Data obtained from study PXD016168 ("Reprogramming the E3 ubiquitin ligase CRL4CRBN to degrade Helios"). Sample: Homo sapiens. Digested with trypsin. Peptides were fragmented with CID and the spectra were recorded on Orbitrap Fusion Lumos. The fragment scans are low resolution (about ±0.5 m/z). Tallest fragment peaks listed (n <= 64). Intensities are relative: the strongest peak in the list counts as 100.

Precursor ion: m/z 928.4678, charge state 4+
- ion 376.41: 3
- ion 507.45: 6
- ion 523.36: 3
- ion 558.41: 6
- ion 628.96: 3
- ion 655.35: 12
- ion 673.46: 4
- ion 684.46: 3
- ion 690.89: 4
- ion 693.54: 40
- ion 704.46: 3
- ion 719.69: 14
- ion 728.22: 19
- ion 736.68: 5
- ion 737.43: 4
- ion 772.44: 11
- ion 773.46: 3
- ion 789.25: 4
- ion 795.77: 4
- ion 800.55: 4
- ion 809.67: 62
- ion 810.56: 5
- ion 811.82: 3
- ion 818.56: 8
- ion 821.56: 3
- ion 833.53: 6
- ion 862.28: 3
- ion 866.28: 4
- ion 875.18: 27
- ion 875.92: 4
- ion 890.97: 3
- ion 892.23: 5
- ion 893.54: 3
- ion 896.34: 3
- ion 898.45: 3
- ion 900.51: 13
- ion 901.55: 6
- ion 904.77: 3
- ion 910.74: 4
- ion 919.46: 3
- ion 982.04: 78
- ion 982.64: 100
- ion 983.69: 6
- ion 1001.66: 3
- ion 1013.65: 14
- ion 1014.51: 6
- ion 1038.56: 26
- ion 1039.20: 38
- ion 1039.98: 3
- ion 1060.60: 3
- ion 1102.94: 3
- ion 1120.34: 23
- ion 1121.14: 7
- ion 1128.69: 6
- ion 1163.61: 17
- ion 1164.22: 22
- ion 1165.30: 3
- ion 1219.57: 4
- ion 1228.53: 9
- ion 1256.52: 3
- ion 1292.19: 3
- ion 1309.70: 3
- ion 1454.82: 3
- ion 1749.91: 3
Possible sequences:
- [+229.1629]-NDVDVQIDQESYLPEDIAGGVEIYN[+0.9840]GDRK[+229.1629]: 0.75
Neutral mass: 3709.842 Da
Peak assignments:
  376.41 y1
  558.41 b3
  655.35 y16+++ or b4-H2O
  673.46 b4
  693.54 b10++
  704.46 y4
  719.69 y11++
  772.44 b5
  773.46 b5 13C
  875.18 b13++
  900.51 b6
  901.55 b6 13C
  982.04 y16++
  982.64 y6
  983.69 y6 13C
  1013.65 b7
  1014.51 b7 13C
  1038.56 y17++
  1120.34 y18++
  1128.69 b8
  1163.61 y19++
  1228.53 y20++
  1292.19 y21++
  1454.82 b11-H2O